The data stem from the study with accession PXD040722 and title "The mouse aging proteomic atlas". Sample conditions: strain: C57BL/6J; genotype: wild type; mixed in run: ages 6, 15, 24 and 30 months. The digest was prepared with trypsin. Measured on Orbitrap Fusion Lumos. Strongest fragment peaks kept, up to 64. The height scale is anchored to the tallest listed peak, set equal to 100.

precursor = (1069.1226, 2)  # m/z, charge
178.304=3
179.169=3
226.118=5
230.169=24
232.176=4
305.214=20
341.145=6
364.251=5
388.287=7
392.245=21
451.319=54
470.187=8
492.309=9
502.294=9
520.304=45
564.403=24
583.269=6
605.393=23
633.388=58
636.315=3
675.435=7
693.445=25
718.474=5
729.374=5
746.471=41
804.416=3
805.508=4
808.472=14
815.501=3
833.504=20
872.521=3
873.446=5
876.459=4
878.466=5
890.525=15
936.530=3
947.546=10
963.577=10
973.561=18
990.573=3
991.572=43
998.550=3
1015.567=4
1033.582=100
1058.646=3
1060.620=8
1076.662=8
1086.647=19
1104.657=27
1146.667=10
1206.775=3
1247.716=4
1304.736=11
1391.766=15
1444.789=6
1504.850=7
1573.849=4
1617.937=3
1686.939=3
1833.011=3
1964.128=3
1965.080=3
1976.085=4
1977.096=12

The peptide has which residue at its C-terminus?
Lysine (K)

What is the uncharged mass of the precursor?
2136.231 Da, found by subtracting 1.00728 from the m/z and multiplying the difference by 2.

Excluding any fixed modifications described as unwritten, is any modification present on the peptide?
The answer is yes: a TMTpro tag on the N-terminus and a TMTpro tag on K14.

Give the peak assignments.
y1 at 451.319, y2 at 564.403, y3 at 693.445, y4 at 808.472, y5 at 936.530, y6 at 1033.582, y7 at 1146.667, y8 at 1247.716, y9 at 1304.736, y10 at 1391.766, y11 at 1504.850, y12 at 1617.937, b1 at 392.245, b2 at 520.304, b3 at 633.388, b4 at 746.471, b5 at 833.504, b6 at 890.525, b7 at 991.572, b8 at 1104.657, b11 at 1444.789, b12 at 1573.849, y3-H2O at 675.435, y6-H2O at 1015.567, b2-H2O at 502.294, b5-H2O at 815.501, b6-H2O at 872.521, b7-H2O at 973.561, b8-H2O at 1086.647, a1 at 364.251, a2 at 492.309, a3 at 605.393, a4 at 718.474, a5 at 805.508, a7 at 963.577, a8 at 1076.662, internal-PQ at 226.118, internal-PQD at 341.145, internal-PQDE at 470.187, internal-PQDEL at 583.269, cleaved tag at 305.214

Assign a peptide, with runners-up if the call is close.
[TMTpro]-SQILSGTLPQDELK[TMTpro] (very high)